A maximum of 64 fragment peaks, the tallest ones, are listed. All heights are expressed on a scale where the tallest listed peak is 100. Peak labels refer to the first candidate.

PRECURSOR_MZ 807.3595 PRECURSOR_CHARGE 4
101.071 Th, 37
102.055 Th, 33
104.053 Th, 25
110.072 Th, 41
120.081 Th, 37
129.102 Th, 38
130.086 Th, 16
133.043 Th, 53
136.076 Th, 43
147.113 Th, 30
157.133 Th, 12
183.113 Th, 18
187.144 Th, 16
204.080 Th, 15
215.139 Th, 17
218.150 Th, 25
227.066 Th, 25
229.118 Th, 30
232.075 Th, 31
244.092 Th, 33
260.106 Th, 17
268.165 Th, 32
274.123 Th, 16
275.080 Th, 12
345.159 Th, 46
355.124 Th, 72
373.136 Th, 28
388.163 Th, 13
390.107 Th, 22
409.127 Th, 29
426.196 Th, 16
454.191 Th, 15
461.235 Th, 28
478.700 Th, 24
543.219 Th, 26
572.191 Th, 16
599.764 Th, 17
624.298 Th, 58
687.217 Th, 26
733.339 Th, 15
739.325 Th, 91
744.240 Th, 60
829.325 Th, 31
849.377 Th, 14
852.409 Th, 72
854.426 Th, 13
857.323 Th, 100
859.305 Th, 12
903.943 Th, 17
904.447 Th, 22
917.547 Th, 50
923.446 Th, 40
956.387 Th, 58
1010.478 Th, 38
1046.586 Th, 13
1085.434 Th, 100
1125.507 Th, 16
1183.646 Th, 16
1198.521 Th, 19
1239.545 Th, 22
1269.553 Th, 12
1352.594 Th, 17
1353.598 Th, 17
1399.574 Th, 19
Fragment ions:
* 147.113 = y1+ +K
* 218.150 = y2+ +A
* 461.235 = y4+ +NE
* 624.298 = y5+ +Y
* 739.325 = y6+ +D
* 852.409 = y7+ +L
* 923.446 = y8+ +A
* 1010.478 = y9+ +S
* 1125.507 = y10+ +D
* 1239.545 = y11+ +N
* 1399.574 = y12+ +C[Carbamidomethyl]
* 409.127 = b3+ +C[Pyro-carbamidomethyl]HQ
* 572.191 = b4+ +Y
* 687.217 = b5+ +D
* 744.240 = b6+ +G
* 857.323 = b7+ +L
* 956.387 = b8+ +V
* 478.700 = b8++
* 1085.434 = b9+ +E
* 543.219 = b9++
* 1198.521 = b10+ +L
* 599.764 = b10++
* 1269.553 = b11+ +A
* 129.102 = y1-H2O+
* 130.086 = y1-NH3+
* 1352.594 = b12-H2O+
* 733.339 = b13-H2O++
* 829.325 = a7+
* 187.144 = internal TI-CO
* 204.080 = internal C[Carbamidomethyl]A-CO
* 215.139 = internal TI
* 229.118 = internal VE
* 232.075 = internal C[Carbamidomethyl]A
* 244.092 = internal NE
* 274.123 = internal IC[Carbamidomethyl]
* 275.080 = internal C[Carbamidomethyl]N
* 345.159 = internal IC[Carbamidomethyl]A
* 388.163 = internal LC[Carbamidomethyl]N
* 390.107 = internal C[Carbamidomethyl]ND
* 101.071 = imm(Q)
* 102.055 = imm(E)
* 110.072 = imm(H)
* 133.043 = imm(C(cam))
* 136.076 = imm(Y)
* 1353.598 = b12-H2O+ 13C
Suggested sequence: C[Pyro-carbamidomethyl]HQYDGLVELATIC[Carbamidomethyl]ALC[Carbamidomethyl]NDSALDYNEAK (moderate)

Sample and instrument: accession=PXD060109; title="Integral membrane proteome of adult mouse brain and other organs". The biological source of the sample is Mus musculus. Sample conditions: genotype: wild type; material: heart; extract: integral membrane fraction (carbonate-extracted); time: adult. The sample was digested using trypsin.